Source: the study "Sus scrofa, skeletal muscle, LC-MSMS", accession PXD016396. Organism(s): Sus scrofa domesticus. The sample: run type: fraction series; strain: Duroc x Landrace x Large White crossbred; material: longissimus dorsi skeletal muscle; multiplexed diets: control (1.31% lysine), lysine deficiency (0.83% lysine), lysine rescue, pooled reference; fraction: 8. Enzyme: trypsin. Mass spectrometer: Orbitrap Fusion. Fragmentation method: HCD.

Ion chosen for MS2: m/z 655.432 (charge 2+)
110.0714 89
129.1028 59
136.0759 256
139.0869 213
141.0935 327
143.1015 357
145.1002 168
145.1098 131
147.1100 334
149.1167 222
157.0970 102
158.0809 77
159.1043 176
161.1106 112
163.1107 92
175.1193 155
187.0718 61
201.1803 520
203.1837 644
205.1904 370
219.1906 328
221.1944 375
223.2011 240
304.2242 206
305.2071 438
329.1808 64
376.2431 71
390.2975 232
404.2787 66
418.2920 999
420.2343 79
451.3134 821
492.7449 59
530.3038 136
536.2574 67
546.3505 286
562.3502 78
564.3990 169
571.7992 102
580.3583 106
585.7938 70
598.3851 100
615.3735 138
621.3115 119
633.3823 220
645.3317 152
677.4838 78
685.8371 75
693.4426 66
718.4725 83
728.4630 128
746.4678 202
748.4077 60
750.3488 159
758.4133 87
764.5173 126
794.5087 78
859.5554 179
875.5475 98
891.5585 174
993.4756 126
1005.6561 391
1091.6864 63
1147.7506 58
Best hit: [iTRAQ8plex]-LAGSLLK[iTRAQ8plex], probability 50% or [iTRAQ8plex]-IAGSLLK[iTRAQ8plex], probability 50%
Leucine and isoleucine cannot be told apart here.
Annotated peaks (first sequence):
ion	m/z
b1+	418.29
y1+	451.31
b3+	546.35
a1+	390.30
b4+	633.38
b5+	746.47
b6+	859.56
y2+	564.40
b4-H2O+	615.37
b5-H2O+	728.46
y4+	764.52
y6-NH3+	875.55
a5+	718.47
y3+	677.48
int. AGSL	329.18